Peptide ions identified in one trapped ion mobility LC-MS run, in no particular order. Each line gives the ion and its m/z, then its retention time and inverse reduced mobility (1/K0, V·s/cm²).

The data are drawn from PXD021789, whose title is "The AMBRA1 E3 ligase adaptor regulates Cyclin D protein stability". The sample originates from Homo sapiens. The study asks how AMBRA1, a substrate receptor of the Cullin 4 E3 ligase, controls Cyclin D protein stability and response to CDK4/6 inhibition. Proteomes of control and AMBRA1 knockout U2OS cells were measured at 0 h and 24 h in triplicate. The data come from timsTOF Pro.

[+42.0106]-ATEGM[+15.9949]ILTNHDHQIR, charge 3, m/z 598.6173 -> 1/K0 0.868, RT 14.0 min
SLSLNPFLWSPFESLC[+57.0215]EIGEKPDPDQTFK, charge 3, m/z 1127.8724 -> 1/K0 1.112, RT 39.4 min
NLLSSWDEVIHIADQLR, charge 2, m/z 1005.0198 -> 1/K0 1.202, RT 38.3 min
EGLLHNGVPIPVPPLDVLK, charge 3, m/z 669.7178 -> 1/K0 0.872, RT 32.2 min
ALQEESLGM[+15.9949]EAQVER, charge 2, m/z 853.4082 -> 1/K0 1.078, RT 13.8 min
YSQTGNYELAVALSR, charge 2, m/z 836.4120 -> 1/K0 1.068, RT 21.3 min
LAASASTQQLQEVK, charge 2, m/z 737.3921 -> 1/K0 1.022, RT 12.5 min
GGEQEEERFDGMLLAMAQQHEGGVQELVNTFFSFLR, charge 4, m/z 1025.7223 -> 1/K0 1.022, RT 46.9 min